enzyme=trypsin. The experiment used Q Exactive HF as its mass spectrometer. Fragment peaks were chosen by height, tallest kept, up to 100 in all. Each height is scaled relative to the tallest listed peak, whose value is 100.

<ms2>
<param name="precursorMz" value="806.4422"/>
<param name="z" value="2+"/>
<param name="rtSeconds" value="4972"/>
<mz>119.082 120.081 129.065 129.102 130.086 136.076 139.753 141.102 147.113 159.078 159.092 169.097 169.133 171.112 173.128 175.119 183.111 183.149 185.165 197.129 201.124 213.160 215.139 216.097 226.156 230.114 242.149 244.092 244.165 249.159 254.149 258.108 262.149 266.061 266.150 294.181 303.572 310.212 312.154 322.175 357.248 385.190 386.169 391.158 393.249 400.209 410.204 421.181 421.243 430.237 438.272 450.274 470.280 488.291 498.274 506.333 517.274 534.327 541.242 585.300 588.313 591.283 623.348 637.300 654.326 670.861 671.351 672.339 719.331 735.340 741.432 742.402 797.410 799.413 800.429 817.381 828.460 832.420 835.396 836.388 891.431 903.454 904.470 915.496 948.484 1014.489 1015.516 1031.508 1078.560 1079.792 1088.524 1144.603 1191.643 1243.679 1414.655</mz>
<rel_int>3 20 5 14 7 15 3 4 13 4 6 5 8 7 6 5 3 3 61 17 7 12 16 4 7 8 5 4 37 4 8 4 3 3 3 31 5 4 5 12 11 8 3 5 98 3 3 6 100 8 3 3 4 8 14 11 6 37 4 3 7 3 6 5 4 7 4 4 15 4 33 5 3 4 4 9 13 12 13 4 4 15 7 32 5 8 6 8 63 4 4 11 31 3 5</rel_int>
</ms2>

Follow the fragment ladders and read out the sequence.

Precursor neutral mass is 1610.870 Da (m/z 806.4422, charge state 2+).

y series read C-terminus first; origin at water plus a proton (19.018):
y1 147.113: +128.095 = K
y2 244.165: +97.052 = P
y3 357.248: +113.083 = L/I
y4 488.291: +131.043 = M
y? 741.432: +253.141 = a mass that would fit P + R
y? 828.460: +87.028 = S
y? 915.496: +87.036 = S
y? 1078.560: +163.064 = Y
y? 1191.643: +113.083 = L/I
The whole peptide (MH+) lies 420.23 above the last y ion, matching an open gap

b ions: N-terminus first, starting mass one proton (1.007):
b? 322.175: +321.168 = an open gap
b? 421.243: +99.068 = V
b? 534.327: +113.084 = L/I

Reading, N- to C-terminus: [321.168 Da]VLYSS[253.141 Da]MLPK (unresolved stretches are given as masses). L stands for leucine or isoleucine, which have the same mass.

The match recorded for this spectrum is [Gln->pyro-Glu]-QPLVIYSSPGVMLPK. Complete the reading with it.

[Gln->pyro-Glu]-QPL accounts for the 321.168 gap (calc. 321.169).
PGV accounts for the 253.141 gap (calc. 253.143).
Its calculated mass is 1610.874 Da, and the precursor gives 1610.870.

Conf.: high, 99%
What each peak is: y1-H2O = 129.102; y1-NH3 = 130.086; imm. Y = 136.076; y1 = 147.113; LV-CO internal = 185.165; LV internal = 213.160; y2-H2O = 226.156; y2 = 244.165; PGV internal = 254.149; a3 = 294.181; PLV internal = 310.212; b3 = 322.175; y3 = 357.248; PGVM internal = 385.190; a4 = 393.249; b4 = 421.243; y4-H2O = 470.280; y4 = 488.291; PGVML internal = 498.274; a5 = 506.333; b5 = 534.327; y7 = 741.432; y8 = 828.460; y9 = 915.496; y10 = 1078.560; y11 = 1191.643